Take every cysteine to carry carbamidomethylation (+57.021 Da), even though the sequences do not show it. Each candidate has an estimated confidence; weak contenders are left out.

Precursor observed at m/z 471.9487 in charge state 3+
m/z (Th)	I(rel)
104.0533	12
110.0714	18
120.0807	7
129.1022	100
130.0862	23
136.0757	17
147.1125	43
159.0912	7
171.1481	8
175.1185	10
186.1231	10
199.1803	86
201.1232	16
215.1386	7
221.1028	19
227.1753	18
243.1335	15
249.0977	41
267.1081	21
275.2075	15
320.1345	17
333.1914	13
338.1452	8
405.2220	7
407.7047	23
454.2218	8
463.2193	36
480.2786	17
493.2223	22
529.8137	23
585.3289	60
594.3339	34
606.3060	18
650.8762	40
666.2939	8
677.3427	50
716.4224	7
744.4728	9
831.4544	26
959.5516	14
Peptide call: IIEVKDEAQIKK - firm
Chemical formula: C63H112N16O20; Explained intensity: 57%; Bond coverage: 8 of 11; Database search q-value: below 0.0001; Observed mass: 1412.824 Da; Order not shown by the fragments: E7-I10
Assigned peaks:
- y1-H2O+, 129.1022
- a2+, 199.1803
- y10-H2O++, 585.3289
- y1+, 147.1125
- y11++, 650.8762
- y10++, 594.3339
- y7+, 831.4544
- y1-NH3+, 130.0862
- y9++, 529.8137
- b2+, 227.1753
- y8++, 480.2786
- y2+, 275.2075
- internal IE, 243.1335
- y8+, 959.5516
- b7-H2O++, 405.2220
- internal IE-CO, 215.1386
- y6+, 716.4224

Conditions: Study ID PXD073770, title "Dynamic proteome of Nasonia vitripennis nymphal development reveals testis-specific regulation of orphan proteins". Biological source: Nasonia vitripennis. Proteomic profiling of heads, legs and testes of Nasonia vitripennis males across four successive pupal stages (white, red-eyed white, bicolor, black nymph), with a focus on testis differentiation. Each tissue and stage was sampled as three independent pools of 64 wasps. Digestion of the proteins employed trypsin. Acquisition was done on Q Exactive HF.